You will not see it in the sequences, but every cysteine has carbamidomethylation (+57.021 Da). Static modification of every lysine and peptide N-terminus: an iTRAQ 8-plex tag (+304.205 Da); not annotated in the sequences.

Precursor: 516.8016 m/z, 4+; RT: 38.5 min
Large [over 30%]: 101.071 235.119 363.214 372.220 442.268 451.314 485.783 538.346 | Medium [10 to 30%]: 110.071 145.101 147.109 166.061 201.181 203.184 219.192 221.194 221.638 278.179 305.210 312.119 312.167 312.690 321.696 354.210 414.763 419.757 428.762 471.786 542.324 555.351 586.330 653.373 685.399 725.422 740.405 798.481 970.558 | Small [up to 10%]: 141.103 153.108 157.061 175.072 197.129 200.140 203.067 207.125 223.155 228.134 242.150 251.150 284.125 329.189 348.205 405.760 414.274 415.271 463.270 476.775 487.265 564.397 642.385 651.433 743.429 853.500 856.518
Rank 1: HISTLNIQLSDSK (confident)
Calculated mass: 2063.1836 Da
Precursor mass error: -3.1 ppm
Bond coverage: 12 of 12
Source protein: Myosin-11 (MYH11, A0A452E5B5)
Protein positions: 1365-1377
Taxon: Capra hircus
Order taken from the database: none
Labelled peaks:
b6^2 485.78
b4-H2O^2 363.21
b1 442.27
imm Q 101.07
b4^2 372.22
y1 451.31
y2 538.35
b6 970.56
b5^2 428.76
b3^2 321.70
imm H 110.07
b1^2 221.64
b2 555.35
b5-H2O^2 419.76
y4 740.41
b2^2 278.18
b3-H2O^2 312.69
y3 653.37
b7^2 542.32
whole tag 305.21
b4-H2O 725.42
int LN-CO 200.14
a1 414.27
b3 642.39
b6-H2O^2 476.78
b5 856.52
int LN 228.13
int SD 203.07
int IQ 242.15
b4 743.43
int SD-CO 175.07
y5 853.50

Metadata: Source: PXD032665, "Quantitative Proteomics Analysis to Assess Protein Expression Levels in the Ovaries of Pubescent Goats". The sample is from Capra hircus. Experimental condition: strain: Anhui white goat; material: ovary; itraq mix: prepubertal and pubertal ovaries. The digestion used trypsin. Instrument for these spectra: Q Exactive HF.